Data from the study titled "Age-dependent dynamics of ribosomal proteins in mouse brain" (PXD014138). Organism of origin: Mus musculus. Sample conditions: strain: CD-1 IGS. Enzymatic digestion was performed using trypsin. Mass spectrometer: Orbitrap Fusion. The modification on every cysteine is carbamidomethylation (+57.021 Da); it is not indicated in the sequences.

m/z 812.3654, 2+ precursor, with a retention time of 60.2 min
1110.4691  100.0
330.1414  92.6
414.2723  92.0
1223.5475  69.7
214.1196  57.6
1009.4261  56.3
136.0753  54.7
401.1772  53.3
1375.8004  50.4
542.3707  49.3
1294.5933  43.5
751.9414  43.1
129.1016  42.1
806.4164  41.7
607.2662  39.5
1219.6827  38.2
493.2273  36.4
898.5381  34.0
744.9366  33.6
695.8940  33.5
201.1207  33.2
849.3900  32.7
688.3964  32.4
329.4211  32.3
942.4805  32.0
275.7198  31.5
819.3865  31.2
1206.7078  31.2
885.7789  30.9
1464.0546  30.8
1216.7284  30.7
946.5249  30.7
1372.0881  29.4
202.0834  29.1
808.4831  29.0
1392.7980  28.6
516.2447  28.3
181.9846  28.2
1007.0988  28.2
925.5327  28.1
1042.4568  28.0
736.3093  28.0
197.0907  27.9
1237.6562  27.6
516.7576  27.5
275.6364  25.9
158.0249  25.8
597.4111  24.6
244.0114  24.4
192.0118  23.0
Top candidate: NSQALTCLENCWK
Probability: 0.99
PTMs: only the fixed ones
Theoretical neutral mass: 1622.7181 Da
Share of listed intensity explained: 32%
Protein: Myosin phosphatase Rho-interacting protein (Mprip, Q5SWZ5)
Position in protein: 1312-1324
Taxon: Mus musculus
Stretches of unproven order: N1-S2, C11-K13
Identified fragments:
- y1-H2O, 129.1016
- b2, 202.0834
- b3, 330.1414
- b4, 401.1772
- y3, 493.2273
- y4, 607.2662
- y5, 736.3093
- y6, 849.3900
- y7, 1009.4261
- y8, 1110.4691
- y9, 1223.5475
- y10, 1294.5933